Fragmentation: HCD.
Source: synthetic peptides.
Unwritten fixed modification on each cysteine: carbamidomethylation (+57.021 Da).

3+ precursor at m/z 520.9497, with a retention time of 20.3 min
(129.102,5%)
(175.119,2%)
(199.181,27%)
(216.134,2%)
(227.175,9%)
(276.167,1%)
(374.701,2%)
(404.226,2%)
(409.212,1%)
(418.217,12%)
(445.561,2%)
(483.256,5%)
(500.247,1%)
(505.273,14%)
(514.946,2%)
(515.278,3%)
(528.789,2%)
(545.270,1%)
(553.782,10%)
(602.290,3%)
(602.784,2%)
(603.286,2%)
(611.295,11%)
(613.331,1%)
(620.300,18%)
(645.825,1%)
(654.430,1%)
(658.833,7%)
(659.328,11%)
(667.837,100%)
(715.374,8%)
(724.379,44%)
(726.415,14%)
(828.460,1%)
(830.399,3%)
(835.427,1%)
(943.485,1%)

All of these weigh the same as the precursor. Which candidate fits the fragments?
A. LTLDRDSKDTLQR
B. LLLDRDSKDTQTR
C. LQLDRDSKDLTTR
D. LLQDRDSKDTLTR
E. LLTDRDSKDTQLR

Choose B, LLLDRDSKDTQTR.

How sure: very strong
Assignments: 175.119 (y(1)); 199.181 (a(2)); 216.134 (SK internal); 227.175 (b(2)); 276.167 (y(2)); 374.701 (y(6)²⁺); 404.226 (y(3)); 409.212 (y(7)-H2O²⁺); 418.217 (y(7)²⁺); 445.561 (y(11)³⁺); 483.256 (y(12)³⁺); 500.247 (LDRD internal); 505.273 (y(4)); 514.946 (parent-H2O³⁺); 515.278 (parent-NH3³⁺); 528.789 (b(9)²⁺); 545.270 (y(9)-NH3²⁺); 553.782 (y(9)²⁺); 602.290 (y(5)-H2O); 602.784 (y(10)-NH3²⁺); 603.286 (y(10)-NH3²⁺ 13C); 611.295 (y(10)²⁺); 620.300 (y(5)); 658.833 (y(11)-H2O²⁺); 659.328 (y(11)-NH3²⁺); 667.837 (y(11)²⁺); 715.374 (y(12)-H2O²⁺); 724.379 (y(12)²⁺); 726.415 (b(6)); 835.427 (y(7))